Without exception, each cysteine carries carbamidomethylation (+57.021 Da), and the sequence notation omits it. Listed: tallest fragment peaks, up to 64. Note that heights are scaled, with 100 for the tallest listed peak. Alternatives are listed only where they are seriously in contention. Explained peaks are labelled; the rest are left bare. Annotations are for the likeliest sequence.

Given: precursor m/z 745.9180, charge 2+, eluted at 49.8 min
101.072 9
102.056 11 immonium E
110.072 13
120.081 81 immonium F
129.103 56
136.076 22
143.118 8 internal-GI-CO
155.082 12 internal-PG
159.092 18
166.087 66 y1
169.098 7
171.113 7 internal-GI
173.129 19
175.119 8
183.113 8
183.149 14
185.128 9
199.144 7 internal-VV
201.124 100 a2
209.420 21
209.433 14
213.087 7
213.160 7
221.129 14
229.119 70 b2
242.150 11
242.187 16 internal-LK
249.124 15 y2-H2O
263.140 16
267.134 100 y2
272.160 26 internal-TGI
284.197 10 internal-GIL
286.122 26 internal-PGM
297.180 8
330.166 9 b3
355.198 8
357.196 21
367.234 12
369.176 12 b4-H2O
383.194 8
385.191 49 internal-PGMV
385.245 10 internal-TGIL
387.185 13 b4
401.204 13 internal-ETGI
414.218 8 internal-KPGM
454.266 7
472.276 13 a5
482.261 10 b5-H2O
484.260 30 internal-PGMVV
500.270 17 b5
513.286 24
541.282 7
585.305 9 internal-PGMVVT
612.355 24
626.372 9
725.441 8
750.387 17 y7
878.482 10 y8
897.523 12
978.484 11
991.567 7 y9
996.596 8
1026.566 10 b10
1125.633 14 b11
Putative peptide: VETGILKPGMVVTF
Confidence: 99%
Precursor mass error: +0.0 ppm
Bonds covered: 10 of 13
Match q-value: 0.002
Precursor neutral mass: 1489.821 Da
Cleavage: one end was not made by the enzyme
Order not fixed by the main ion series: V1-E2, P8-M10

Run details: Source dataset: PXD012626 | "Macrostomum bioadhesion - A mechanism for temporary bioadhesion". The sample was prepared from Macrostomum lignano. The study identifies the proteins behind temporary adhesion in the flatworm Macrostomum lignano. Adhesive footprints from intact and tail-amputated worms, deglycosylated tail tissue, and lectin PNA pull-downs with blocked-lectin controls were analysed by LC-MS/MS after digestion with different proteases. Peptides were produced with trypsin as the protease. Instrument used: Q Exactive. Fragmentation used: HCD.